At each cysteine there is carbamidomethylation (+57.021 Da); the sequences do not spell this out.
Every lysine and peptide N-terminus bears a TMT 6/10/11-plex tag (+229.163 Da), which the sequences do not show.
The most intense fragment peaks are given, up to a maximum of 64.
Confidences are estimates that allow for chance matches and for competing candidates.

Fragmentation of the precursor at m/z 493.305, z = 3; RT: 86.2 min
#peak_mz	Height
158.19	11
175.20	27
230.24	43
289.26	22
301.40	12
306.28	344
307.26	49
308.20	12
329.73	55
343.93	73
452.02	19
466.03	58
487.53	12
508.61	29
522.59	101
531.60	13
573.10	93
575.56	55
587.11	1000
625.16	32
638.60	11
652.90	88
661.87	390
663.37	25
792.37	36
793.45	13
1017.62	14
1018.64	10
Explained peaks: {"y1 +R": 175.20, "y2 +M": 306.28, "y6": 792.37, "y7^2 +K": 575.56, "b2^2 +VK": 343.93, "b4^2 +PF": 466.03, "b5^2 +L": 522.59, "b6^2 +E": 587.11, "y2-NH3": 289.26, "y6 13C": 793.45}
Suggested sequence: VKPFLEMR
Confidence: secure
Mods: only the fixed ones | Elemental formula: C63[13C]8H118N14[15N]2O15S | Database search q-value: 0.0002 | Protein's organism: Paratrimastix pyriformis | Precursor neutral mass: 1476.893 Da | Order taken from the database: P3-F4

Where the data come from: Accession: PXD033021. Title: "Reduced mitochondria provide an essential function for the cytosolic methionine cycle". The analysed material came from Paratrimastix pyriformis. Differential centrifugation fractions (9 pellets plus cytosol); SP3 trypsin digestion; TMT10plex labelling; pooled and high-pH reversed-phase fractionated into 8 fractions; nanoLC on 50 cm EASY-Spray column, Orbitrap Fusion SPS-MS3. Sample details: material: cells; tmt channels: differential centrifugation subcellular fractions (LOPIT). Digestion enzyme: trypsin. Recorded with CID fragmentation (instrument: Orbitrap Fusion). Fragments were measured at unit resolution, so match them within 0.5 m/z.